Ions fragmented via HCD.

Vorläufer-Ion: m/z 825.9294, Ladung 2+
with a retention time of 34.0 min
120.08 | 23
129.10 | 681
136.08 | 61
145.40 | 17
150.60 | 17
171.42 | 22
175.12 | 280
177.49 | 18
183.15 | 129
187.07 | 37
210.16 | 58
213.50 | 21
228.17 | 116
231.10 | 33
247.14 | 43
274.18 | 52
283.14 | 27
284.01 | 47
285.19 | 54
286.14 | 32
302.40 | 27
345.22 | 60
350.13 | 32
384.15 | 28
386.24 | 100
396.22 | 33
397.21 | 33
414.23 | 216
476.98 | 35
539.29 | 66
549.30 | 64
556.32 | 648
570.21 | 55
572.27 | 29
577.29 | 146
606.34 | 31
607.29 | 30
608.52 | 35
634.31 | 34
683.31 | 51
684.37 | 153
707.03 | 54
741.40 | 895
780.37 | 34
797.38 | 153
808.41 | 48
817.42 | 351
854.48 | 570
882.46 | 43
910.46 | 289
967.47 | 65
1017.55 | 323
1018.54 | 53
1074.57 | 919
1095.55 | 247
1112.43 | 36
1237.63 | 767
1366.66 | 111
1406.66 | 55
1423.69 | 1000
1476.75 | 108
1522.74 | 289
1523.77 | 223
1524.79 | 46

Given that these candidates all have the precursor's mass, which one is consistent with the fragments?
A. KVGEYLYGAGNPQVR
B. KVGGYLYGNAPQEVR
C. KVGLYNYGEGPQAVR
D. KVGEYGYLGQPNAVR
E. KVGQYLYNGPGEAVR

The answer is D, KVGEYGYLGQPNAVR. Count of matched b and y ions: 14 for A, 8 for B, 9 for C, 22 for D and 9 for E.

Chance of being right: 99%
Annotation:
- imm(Y), 136.08
- y1, 175.12
- int. GE, 187.07
- b2-H2O, 210.16
- b2, 228.17
- y2, 274.18
- int. GQP, 283.14
- b3, 285.19
- int. VGE, 286.14
- y3, 345.22
- int. GEY, 350.13
- int. YGY, 384.15
- a4, 386.24
- b4-H2O, 396.22
- b4-NH3, 397.21
- b4, 414.23
- y5-NH3, 539.29
- a5, 549.30
- y5, 556.32
- b5, 577.29
- b6, 634.31
- y6, 684.37
- y7, 741.40
- b7, 797.38
- prec-NH3^2+, 817.42
- y8, 854.48
- a8, 882.46
- b8, 910.46
- y9, 1017.55
- y10, 1074.57
- b10, 1095.55
- y11, 1237.63
- y12, 1366.66
- y13-NH3, 1406.66
- y13, 1423.69
- b14, 1476.75
- y14, 1522.74